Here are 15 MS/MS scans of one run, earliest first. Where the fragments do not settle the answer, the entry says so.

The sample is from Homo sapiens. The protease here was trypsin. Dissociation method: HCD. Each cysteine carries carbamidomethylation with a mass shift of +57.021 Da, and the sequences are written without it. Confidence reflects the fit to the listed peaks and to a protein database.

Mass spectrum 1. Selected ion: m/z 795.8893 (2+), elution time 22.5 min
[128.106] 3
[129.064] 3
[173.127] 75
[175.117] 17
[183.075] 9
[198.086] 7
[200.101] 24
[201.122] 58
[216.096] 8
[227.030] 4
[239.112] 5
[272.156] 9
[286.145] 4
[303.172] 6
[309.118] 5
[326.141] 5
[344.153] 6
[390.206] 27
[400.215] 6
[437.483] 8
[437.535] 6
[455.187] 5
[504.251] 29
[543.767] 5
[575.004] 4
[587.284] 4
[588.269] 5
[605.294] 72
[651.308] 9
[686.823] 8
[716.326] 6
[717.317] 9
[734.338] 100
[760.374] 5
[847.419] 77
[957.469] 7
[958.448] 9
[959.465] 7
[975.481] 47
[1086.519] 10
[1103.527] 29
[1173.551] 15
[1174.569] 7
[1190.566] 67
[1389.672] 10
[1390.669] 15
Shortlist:
- TVAQSQQLETNSQR at M+1 (90%)
Chemical formula: C63H108N22O26; Matched intensity: 91%; Bonds covered: 12 of 13
Annotated peaks: 173.13: a(2), 175.12: y(1), 198.09: QS-H2O internal, 200.10: AQ internal, 201.12: b(2), 216.10: QS internal, 272.16: b(3), 286.15: y(2)-NH3, 303.17: y(2), 326.14: QSQ-H2O internal, 344.15: QSQ internal, 390.21: y(3), 400.22: b(4), 504.25: y(4), 587.28: y(5)-H2O, 588.27: y(5)-NH3, 605.29: y(5), 651.31: y(11)-NH3++, 686.82: y(12)-NH3++, 716.33: y(6)-H2O, 717.32: y(6)-NH3, 734.34: y(6), 847.42: y(7), 957.47: y(8)-H2O, 958.45: y(8)-NH3, 975.48: y(8), 1086.52: y(9)-NH3, 1103.53: y(9), 1173.55: y(10)-NH3, 1190.57: y(10), 1389.67: y(12), 1390.67: y(12) iso1

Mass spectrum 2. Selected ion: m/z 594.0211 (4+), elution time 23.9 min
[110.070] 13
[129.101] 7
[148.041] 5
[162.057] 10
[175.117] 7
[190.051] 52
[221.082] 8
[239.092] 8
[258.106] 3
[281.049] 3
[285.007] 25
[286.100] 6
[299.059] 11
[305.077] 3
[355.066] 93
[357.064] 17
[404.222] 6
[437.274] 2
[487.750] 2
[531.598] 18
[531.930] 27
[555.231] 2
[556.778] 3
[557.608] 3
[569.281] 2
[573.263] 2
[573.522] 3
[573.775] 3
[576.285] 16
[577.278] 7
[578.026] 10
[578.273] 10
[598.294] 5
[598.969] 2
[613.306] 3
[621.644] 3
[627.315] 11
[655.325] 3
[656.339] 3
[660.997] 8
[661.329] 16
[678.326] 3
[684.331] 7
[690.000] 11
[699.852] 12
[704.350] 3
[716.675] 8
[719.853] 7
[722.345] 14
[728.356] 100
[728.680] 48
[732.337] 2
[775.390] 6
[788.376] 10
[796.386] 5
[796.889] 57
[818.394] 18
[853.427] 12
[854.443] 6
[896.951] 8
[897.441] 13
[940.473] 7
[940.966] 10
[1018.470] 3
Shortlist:
- (+43.01)-M(+15.99)DSTSSLHGSSLHRPSTEQTR (99%)
Chemical formula: C93H153N33O38S; Matched intensity: 48%; Bonds covered: 13 of 20
Annotated peaks: 110.07: imm(H), 175.12: y(1), 404.22: y(3), 487.75: y(8)++, 531.60: y(14)+++, 531.93: y(14)+++ iso1, 569.28: y(15)+++, 578.03: prec-CH4SO++++, 578.27: prec-CH4SO++++ iso1, 598.29: y(16)+++, 627.32: y(17)+++, 656.34: y(11)++, 661.00: y(18)+++, 661.33: y(18)+++ iso1, 690.00: y(19)+++, 699.85: y(12)++, 719.85: y(13)-NH3++, 728.36: y(13)++, 788.38: y(14)-NH3++, 796.89: y(14)++, 818.39: y(7), 853.43: y(15)++, 896.95: y(16)++, 940.47: y(17)++, 940.97: y(17)++ iso1

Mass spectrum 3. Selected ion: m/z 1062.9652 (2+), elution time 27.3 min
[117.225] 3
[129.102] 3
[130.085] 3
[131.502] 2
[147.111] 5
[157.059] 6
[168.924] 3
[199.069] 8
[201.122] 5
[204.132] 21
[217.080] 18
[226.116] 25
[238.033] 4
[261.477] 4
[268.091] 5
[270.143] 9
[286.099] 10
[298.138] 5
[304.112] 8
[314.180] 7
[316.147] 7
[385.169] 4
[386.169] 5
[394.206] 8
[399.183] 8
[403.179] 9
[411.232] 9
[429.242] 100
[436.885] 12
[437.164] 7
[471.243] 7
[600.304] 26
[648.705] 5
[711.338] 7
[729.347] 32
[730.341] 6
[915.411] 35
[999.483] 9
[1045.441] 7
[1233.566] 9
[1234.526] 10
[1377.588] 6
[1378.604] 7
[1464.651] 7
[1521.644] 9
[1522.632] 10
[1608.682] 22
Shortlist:
- LSSEVSGSGSGNFGEEGNPQGK at M+1 (90%)
Chemical formula: C86H134N26O37; Matched intensity: 77%; Bonds covered: 10 of 21
Annotated peaks: 129.10: y(1)-H2O, 130.09: y(1)-NH3, 147.11: y(1), 199.07: SE-H2O internal, 201.12: b(2), 204.13: y(2), 217.08: SE internal, 226.12: PQ internal, 270.14: b(3)-H2O, 286.10: SSE-H2O internal, 298.14: SEV-H2O internal, 304.11: SSE internal, 314.18: y(3)-H2O, 316.15: SEV internal, 399.18: b(4)-H2O, 403.18: SSEV internal, 411.23: y(4)-H2O, 429.24: y(4), 600.30: y(6), 711.34: y(7)-H2O, 729.35: y(7), 915.41: y(9), 1045.44: b(12)-NH3, 1377.59: y(14), 1378.60: y(14) iso1, 1521.64: y(16), 1608.68: y(17)

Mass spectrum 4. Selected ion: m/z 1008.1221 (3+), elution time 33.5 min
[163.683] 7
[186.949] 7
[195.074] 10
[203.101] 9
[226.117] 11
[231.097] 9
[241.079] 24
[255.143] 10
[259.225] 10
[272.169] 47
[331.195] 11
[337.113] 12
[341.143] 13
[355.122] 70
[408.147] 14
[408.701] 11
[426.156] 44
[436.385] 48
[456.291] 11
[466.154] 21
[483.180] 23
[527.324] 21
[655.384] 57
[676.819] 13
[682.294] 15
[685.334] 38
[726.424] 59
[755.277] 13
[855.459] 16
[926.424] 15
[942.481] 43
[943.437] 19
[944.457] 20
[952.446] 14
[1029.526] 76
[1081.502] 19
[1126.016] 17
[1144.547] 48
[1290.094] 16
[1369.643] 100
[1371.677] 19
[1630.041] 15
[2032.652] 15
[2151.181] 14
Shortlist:
- EENAGAEAAQSLSHEQ(+0.98)PQDSSEAGAAALPR (85%)
- EENAGAEAAQ(+0.98)SLSHEQPQDSSEAGAAALPR (5%)
Same sequence; the site is what is uncertain.
Chemical formula: C122H192N38O52; Matched intensity: 74%; Bonds covered: 13 of 29
Annotated peaks under the best match: 226.12: PQ internal, 231.10: a(2), 241.08: b(2)-H2O, 255.14: y(2)-NH3, 272.17: y(2), 341.14: PQD internal, 355.12: b(3)-H2O, 426.16: b(4)-H2O, 456.29: y(4), 483.18: b(5)-H2O, 527.32: y(5), 655.38: y(7), 676.82: y(14)-NH3++, 685.33: y(14)++, 726.42: y(8), 755.28: b(8)-NH3, 855.46: y(9), 926.42: y(18)++, 942.48: y(10), 1029.53: y(11), 1081.50: y(21)-H2O++, 1126.02: y(22)++, 1144.55: y(12), 1290.09: y(26)++, 1369.64: y(14)

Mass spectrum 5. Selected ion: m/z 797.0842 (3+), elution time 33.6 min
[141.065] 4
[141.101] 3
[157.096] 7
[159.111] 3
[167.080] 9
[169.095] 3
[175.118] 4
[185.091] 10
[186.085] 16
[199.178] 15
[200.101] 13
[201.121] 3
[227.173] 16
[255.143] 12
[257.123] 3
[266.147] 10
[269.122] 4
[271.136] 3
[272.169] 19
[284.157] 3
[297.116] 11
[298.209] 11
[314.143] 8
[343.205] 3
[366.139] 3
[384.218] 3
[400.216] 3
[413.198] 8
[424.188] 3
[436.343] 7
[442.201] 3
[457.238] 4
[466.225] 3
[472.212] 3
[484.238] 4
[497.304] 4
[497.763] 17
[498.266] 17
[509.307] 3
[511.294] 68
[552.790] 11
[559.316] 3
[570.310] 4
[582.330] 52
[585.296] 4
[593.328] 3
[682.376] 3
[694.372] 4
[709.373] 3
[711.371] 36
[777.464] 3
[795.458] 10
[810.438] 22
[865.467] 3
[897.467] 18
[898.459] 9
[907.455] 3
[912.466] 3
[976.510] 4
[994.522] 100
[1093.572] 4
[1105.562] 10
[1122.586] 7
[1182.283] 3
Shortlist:
- ILAAQGQLSAQGGAQPSVEAPAAPR at M+1 (70%)
- ILAAQGQLSAQ(+0.98)GGAQPSVEAPAAPR (20%)
The extra dalton could be deamidation or an isotope peak.
Annotated peaks under the best match: 141.10: AP-CO internal, 157.10: PS-CO internal, 167.08: PS-H2O internal, 169.10: AP internal, 175.12: y(1), 185.09: PS internal, 186.09: QG internal, 199.18: a(2), 200.10: AQ internal, 201.12: LS internal, 227.17: b(2), 255.14: y(2)-NH3, 257.12: AQG internal, 266.15: PSV-H2O internal, 271.14: AAQ internal, 272.17: y(2), 284.16: PSV internal, 298.21: b(3), 314.14: QGQ internal, 343.21: y(3), 384.22: LAAQ internal, 400.22: QLSA internal, 413.20: PSVE internal, 484.24: PSVEA internal, 497.30: b(5), 497.76: y(10)++, 498.27: y(10)++ iso1, 511.29: y(5), 552.79: y(11)-H2O++, 582.33: y(6), 682.38: b(7), 711.37: y(7), 777.46: b(8)-H2O, 795.46: b(8), 810.44: y(8), 865.47: b(9)-NH3, 897.47: y(9), 976.51: y(10)-H2O, 994.52: y(10), 1105.56: y(11)-NH3, 1122.59: y(11)

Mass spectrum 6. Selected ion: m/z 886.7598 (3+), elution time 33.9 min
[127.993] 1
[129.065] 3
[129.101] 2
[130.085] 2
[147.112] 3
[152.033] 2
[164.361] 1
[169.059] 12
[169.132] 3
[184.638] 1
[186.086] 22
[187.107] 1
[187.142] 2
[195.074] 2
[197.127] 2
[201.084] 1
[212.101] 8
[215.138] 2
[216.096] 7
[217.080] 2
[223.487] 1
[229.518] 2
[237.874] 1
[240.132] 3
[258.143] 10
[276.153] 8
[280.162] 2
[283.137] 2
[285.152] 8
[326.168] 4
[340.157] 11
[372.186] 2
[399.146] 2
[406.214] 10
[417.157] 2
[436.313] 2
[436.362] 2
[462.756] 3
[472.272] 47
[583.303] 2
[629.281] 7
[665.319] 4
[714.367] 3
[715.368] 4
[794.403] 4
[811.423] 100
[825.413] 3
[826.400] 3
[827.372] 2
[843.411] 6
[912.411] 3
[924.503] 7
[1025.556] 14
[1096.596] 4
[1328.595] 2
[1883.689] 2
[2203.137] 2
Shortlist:
- GQVSQETLSEEASSQATLPNQPVEK at M+1 (80%)
- GQVSQETLSEEASSQ(+0.98)ATLPNQPVEK (5%)
The extra dalton could be deamidation or an isotope peak.
Annotated peaks under the best match: 129.10: y(1)-H2O, 130.09: y(1)-NH3, 147.11: y(1), 169.06: b(2)-NH3, 169.13: PV-CO internal, 186.09: b(2), 187.11: VS internal, 187.14: TL-CO internal, 197.13: PV internal, 201.08: EA internal, 212.10: PN internal, 215.14: TL internal, 216.10: SQ internal, 217.08: SE internal, 258.14: y(2)-H2O, 276.15: y(2), 285.15: b(3), 326.17: PVE internal, 340.16: PNQ internal, 372.19: b(4), 406.21: y(7)++, 417.16: SEEA internal, 462.76: y(8)++, 472.27: y(4), 583.30: y(5)-NH3, 629.28: b(6), 665.32: PNQPVE internal, 714.37: y(6), 715.37: y(6) iso1, 794.40: y(7)-NH3, 811.42: y(7), 843.41: b(8), 924.50: y(8), 1025.56: y(9), 1096.60: y(10), 1328.60: b(13)-H2O

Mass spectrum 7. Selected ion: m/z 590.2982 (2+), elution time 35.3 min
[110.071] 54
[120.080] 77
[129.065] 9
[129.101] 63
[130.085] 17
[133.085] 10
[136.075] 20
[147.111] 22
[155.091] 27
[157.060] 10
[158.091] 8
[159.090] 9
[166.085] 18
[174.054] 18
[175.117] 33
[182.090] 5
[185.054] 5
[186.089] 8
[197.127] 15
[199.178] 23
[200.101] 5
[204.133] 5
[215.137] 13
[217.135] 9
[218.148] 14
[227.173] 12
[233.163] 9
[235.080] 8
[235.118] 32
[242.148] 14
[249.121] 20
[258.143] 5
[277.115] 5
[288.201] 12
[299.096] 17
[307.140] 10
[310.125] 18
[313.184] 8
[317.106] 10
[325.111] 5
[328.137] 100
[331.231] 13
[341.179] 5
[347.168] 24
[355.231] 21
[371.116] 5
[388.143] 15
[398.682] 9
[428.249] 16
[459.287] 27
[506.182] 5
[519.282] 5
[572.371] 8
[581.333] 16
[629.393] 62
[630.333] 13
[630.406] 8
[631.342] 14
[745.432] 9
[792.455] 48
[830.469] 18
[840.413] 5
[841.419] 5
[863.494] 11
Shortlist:
- N(+0.98)SNAYGIGALAK (85%)
- NSN(+0.98)AYGIGALAK (10%)
Same sequence; the site is what is uncertain.
Chemical formula: C51H82N14O18; Matched intensity: 35%; Bonds covered: 8 of 11
Annotated peaks under the best match: 129.10: y(1)-H2O, 130.09: y(1)-NH3, 136.08: imm(Y), 147.11: y(1), 185.05: b(2)-H2O, 218.15: y(2), 242.15: IGA internal, 299.10: b(3)-H2O, 313.18: GALA internal, 317.11: b(3), 331.23: y(3), 355.23: IGAL internal, 371.12: b(4)-NH3, 388.14: b(4), 459.29: y(5), 572.37: y(6), 629.39: y(7), 792.46: y(8), 863.49: y(9)

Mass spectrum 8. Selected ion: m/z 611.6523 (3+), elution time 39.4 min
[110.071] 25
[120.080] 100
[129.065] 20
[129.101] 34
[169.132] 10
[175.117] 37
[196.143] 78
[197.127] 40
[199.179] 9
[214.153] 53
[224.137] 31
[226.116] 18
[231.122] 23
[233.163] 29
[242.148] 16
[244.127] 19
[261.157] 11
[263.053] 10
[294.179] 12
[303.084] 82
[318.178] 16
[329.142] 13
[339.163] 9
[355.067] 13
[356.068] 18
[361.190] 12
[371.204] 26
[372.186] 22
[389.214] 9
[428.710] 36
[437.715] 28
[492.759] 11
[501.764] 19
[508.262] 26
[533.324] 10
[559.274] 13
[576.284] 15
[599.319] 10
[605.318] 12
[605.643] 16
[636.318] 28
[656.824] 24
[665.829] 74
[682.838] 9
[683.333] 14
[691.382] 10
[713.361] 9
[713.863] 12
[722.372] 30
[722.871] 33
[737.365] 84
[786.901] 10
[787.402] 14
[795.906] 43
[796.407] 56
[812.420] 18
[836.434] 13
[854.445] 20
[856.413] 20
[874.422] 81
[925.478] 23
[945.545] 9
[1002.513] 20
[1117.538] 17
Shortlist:
- QIFLGGVDKHTQFWR at M+1 (90%)
Chemical formula: C86H126N24O21; Matched intensity: 69%; Bonds covered: 10 of 14
Annotated peaks: 110.07: imm(H), 120.08: imm(F), 175.12: y(1), 214.15: a(2), 224.14: b(2)-H2O, 233.16: IF-CO internal, 242.15: b(2), 244.13: DK internal, 261.16: IF internal, 318.18: FLG internal, 329.14: GGVD internal, 371.20: b(3)-H2O, 372.19: b(3)-NH3, 389.21: b(3), 428.71: y(6)-H2O++, 437.72: y(6)++, 492.76: y(7)-H2O++, 501.76: y(7)++, 508.26: y(3), 559.27: y(8)++, 599.32: b(6)-NH3, 605.32: prec-H2O+++, 605.64: prec-NH3+++, 636.32: y(4), 656.82: y(11)-H2O++, 665.83: y(11)++, 713.36: y(12)-H2O++, 713.86: y(12)-NH3++, 722.37: y(12)++, 722.87: y(12)++ iso1, 737.37: y(5), 786.90: y(13)-H2O++, 787.40: y(13)-H2O++ iso1, 795.91: y(13)++, 796.41: y(13)++ iso1, 812.42: b(8)-H2O, 856.41: y(6)-H2O, 874.42: y(6), 1002.51: y(7), 1117.54: y(8)

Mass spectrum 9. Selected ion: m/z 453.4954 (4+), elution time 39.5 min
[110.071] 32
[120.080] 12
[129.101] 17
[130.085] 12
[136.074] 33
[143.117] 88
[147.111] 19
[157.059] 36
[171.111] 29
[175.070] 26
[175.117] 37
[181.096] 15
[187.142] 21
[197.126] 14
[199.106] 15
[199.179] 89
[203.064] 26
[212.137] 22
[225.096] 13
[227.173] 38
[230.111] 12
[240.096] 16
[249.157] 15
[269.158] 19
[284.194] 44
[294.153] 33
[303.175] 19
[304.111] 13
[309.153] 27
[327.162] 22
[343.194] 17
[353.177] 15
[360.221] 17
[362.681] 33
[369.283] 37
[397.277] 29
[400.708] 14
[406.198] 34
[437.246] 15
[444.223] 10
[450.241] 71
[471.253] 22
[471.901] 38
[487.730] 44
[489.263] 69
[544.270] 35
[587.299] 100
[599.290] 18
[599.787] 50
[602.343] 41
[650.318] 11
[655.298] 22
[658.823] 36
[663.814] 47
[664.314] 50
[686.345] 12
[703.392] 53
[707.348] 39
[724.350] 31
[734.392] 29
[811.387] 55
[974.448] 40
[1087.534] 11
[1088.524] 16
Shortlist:
- ILGIPTQLYSHHFQR at M+1 (90%)
Chemical formula: C84H128N24O21; Matched intensity: 65%; Bonds covered: 12 of 14
Annotated peaks: 110.07: imm(H), 120.08: imm(F), 136.07: imm(Y), 143.12: LG-CO internal, 171.11: LG internal, 175.12: y(1), 181.10: PT-H2O internal, 199.11: PT internal, 199.18: a(2), 225.10: SH internal, 227.17: b(2), 230.11: TQ internal, 284.19: b(3), 294.15: y(4)++, 303.18: y(2), 309.15: PTQ-H2O internal, 327.16: PTQ internal, 343.19: TQL internal, 362.68: y(5)++, 369.28: a(4), 397.28: b(4), 406.20: y(6)++, 450.24: y(3), 471.90: y(11)+++, 487.73: y(7)++, 544.27: y(8)++, 587.30: y(4), 599.29: y(9)-H2O++, 599.79: y(9)-NH3++, 658.82: y(10)++, 707.35: y(11)++, 724.35: y(5), 811.39: y(6), 974.45: y(7), 1087.53: y(8)

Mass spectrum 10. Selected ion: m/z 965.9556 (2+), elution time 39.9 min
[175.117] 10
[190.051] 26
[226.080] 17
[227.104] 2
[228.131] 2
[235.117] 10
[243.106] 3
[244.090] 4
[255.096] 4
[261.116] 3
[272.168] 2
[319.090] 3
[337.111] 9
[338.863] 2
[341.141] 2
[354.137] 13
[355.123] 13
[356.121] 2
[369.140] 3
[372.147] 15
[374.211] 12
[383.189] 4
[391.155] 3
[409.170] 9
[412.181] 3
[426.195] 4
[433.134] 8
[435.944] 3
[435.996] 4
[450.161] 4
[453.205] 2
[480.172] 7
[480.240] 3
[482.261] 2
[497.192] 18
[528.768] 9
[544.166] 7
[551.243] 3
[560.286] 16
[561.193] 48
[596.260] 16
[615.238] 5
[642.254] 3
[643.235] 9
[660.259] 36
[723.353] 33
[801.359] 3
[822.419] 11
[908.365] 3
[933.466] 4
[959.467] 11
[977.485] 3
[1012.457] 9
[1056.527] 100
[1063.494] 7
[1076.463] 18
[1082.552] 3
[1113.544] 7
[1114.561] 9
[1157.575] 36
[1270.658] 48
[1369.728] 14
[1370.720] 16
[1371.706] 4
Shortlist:
- (+43.01)-M(+15.99)ENQVLTPHVYWAQR (99%)
Chemical formula: C85H127N25O25S; Matched intensity: 53%; Bonds covered: 10 of 14
Annotated peaks: 175.12: y(1), 226.08: EN-H2O internal, 228.13: QV internal, 235.12: PH internal, 243.11: NQ internal, 244.09: EN internal, 354.14: ENQ-H2O internal, 372.15: ENQ internal, 374.21: y(3), 480.24: y(7)++, 528.77: y(8)++, 560.29: y(4), 723.35: y(5), 822.42: y(6), 959.47: y(7), 1056.53: y(8), 1157.58: y(9), 1270.66: y(10), 1369.73: y(11), 1370.72: y(11) iso1

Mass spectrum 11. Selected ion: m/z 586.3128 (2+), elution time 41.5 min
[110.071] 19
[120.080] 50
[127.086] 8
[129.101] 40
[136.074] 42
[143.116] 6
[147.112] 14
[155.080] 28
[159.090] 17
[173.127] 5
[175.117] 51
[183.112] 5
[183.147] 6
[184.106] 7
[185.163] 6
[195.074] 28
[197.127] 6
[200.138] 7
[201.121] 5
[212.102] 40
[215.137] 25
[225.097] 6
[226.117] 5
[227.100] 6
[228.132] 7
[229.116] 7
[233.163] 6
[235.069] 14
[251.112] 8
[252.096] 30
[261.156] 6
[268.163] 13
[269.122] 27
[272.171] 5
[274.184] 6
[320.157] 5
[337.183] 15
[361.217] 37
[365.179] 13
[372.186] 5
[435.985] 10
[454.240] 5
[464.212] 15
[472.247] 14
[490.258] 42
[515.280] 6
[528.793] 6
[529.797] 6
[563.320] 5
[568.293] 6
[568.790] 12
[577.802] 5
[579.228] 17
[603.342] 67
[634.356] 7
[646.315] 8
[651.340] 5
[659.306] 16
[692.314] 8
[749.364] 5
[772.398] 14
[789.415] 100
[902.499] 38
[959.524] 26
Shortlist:
- NPGLWLESVR at M+1 (90%)
Chemical formula: C53H83N15O15; Matched intensity: 58%; Bonds covered: 9 of 9
Annotated peaks: 127.09: PG-CO internal, 155.08: PG internal, 159.09: imm(W), 175.12: y(1), 184.11: a(2), 195.07: b(2)-NH3, 212.10: b(2), 251.11: b(3)-H2O, 252.10: b(3)-NH3, 268.16: PGL internal, 269.12: b(3), 274.18: y(2), 361.22: y(3), 365.18: b(4)-NH3, 454.24: PGLW internal, 472.25: y(4)-H2O, 490.26: y(4), 528.79: y(9)++, 603.34: y(5), 772.40: y(6)-NH3, 789.42: y(6), 902.50: y(7), 959.52: y(8)

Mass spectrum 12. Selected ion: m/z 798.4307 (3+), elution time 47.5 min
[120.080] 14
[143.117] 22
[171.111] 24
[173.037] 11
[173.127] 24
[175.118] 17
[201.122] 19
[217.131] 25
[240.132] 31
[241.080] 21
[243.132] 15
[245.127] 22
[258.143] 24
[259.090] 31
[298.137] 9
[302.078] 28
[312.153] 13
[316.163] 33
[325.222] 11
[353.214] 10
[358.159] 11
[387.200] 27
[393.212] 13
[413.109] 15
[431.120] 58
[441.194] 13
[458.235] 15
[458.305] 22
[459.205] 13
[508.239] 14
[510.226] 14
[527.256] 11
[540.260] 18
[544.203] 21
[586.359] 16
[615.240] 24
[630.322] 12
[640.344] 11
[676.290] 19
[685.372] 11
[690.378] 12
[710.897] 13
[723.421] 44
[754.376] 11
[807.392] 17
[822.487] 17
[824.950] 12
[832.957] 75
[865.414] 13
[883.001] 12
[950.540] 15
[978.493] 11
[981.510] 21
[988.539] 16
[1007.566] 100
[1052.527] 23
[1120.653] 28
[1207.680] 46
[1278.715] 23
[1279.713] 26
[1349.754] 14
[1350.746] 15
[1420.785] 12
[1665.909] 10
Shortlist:
- VASLEEVPFAAASIGQVHQGLLR at M+1 (90%)
Chemical formula: C107H174N30O32; Matched intensity: 64%; Bonds covered: 15 of 22
Annotated peaks: 120.08: imm(F), 143.12: a(2), 171.11: b(2), 173.13: SL-CO internal, 175.12: y(1), 201.12: SL internal, 217.13: PF-CO internal, 240.13: b(3)-H2O, 241.08: EE-H2O internal, 243.13: LE internal, 245.13: PF internal, 258.14: b(3), 259.09: EE internal, 316.16: PFA internal, 353.21: b(4)-H2O, 358.16: EEV internal, 387.20: PFAA internal, 458.24: PFAAA internal, 458.31: y(4), 459.21: SLEE internal, 586.36: y(5), 710.90: y(14)++, 723.42: y(6), 822.49: y(7), 832.96: y(16)++, 950.54: y(8), 1007.57: y(9), 1120.65: y(10), 1207.68: y(11), 1278.72: y(12), 1279.71: y(12) iso1, 1349.75: y(13), 1350.75: y(13) iso1, 1420.79: y(14)

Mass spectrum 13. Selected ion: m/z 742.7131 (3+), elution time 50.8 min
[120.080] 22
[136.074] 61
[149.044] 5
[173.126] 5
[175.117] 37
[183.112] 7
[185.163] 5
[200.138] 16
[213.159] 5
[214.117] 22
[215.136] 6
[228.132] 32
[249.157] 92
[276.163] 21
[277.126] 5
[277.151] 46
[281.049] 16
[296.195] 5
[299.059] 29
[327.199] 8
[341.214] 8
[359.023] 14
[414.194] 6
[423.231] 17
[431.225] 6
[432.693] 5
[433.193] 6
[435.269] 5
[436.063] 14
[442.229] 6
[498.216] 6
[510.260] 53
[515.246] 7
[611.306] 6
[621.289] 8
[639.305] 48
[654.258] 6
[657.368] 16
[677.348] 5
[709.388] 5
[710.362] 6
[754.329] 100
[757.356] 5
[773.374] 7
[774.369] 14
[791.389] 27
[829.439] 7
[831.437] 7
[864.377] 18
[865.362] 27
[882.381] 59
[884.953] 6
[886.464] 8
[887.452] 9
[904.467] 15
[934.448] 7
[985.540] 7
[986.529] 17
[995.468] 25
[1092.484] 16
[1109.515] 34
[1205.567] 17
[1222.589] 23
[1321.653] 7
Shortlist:
- IYLTADNLVLNLQDESFTR at M+1 (90%)
Chemical formula: C99H157N25O33; Matched intensity: 79%; Bonds covered: 14 of 18
Annotated peaks: 120.08: imm(F), 136.07: imm(Y), 175.12: y(1), 185.16: LV-CO internal, 200.14: NL-CO internal, 213.16: LV internal, 215.14: LT internal, 228.13: NL internal, 249.16: a(2), 276.16: y(2), 277.15: b(2), 327.20: NLV internal, 341.21: LNL internal, 414.19: ADNL internal, 423.23: y(3), 432.69: y(7)-H2O++, 433.19: y(7)-H2O++ iso1, 510.26: y(4), 621.29: y(5)-H2O, 639.31: y(5), 677.35: b(6), 754.33: y(6), 773.37: b(7)-H2O, 774.37: b(7)-NH3, 791.39: b(7), 864.38: y(7)-H2O, 865.36: y(7)-NH3, 882.38: y(7), 886.46: b(8)-H2O, 887.45: b(8)-NH3, 904.47: b(8), 985.54: b(9)-H2O, 995.47: y(8), 1092.48: y(9)-NH3, 1109.52: y(9), 1205.57: y(10)-NH3, 1222.59: y(10), 1321.65: y(11)

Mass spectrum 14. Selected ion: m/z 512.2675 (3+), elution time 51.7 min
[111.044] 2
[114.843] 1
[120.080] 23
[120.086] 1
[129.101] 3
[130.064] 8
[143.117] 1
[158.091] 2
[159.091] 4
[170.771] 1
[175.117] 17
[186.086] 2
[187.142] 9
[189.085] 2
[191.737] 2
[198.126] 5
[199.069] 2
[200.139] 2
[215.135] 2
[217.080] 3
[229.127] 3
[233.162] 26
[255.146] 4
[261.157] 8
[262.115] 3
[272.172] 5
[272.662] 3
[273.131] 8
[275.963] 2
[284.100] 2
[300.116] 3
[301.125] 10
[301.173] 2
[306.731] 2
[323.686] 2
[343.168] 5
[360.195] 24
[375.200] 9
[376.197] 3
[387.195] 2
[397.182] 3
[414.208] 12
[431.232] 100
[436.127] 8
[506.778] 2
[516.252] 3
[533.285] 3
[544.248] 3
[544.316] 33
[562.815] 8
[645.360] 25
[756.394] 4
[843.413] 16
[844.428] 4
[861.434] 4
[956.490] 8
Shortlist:
- LFNWLSETLANAR (99%)
Chemical formula: C70H107N19O20; Matched intensity: 76%; Bonds covered: 8 of 12
Annotated peaks: 120.08: imm(F), 158.09: y(1)-NH3, 159.09: imm(W), 175.12: y(1), 186.09: AN internal, 187.14: TL-CO internal, 189.09: SE-CO internal, 199.07: SE-H2O internal, 215.14: TL internal, 217.08: SE internal, 229.13: y(2)-NH3, 233.16: a(2), 261.16: b(2), 262.12: FN internal, 272.66: y(5)++, 273.13: NW-CO internal, 301.13: NW internal, 343.17: y(3)-NH3, 360.20: y(3), 375.20: b(3), 414.21: y(4)-NH3, 431.23: y(4), 544.25: b(4)-NH3, 544.32: y(5), 645.36: y(6), 756.39: y(7)-H2O, 861.43: y(8)

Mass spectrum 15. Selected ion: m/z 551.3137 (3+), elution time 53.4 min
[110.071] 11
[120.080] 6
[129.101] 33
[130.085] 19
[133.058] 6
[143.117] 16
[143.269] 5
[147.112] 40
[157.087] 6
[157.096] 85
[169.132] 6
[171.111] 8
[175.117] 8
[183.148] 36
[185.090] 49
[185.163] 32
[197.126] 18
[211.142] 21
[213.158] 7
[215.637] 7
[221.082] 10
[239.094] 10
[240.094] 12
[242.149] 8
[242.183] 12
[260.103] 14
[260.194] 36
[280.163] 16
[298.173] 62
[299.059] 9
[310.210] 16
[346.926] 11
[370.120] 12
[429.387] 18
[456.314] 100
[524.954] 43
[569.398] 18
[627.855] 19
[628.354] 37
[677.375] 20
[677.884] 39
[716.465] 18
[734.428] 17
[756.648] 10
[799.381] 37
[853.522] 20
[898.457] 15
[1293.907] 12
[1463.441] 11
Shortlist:
- SPLVAAMQHFLPVLK at M+1 (85%)
- SPLVAAMQ(+0.98)HFLPVLK (5%)
The extra dalton could be deamidation or an isotope peak.
Chemical formula: C78H127N19O18S; Matched intensity: 71%; Bonds covered: 9 of 14
Annotated peaks under the best match: 110.07: imm(H), 120.08: imm(F), 129.10: y(1)-H2O, 130.09: y(1)-NH3, 143.12: VA-CO internal, 147.11: y(1), 157.10: a(2), 169.13: PV-CO internal, 171.11: VA internal, 183.15: PL-CO internal, 185.09: b(2), 185.16: LV-CO internal, 197.13: PV internal, 211.14: PL internal, 213.16: LV internal, 242.15: VAA internal, 242.18: y(2)-H2O, 260.10: MQ internal, 260.19: y(2), 280.16: b(3)-H2O, 298.17: b(3), 310.21: PLV internal, 456.31: y(4), 569.40: y(5), 627.86: y(11)++, 628.35: y(11)++ iso1, 716.47: y(6), 853.52: y(7)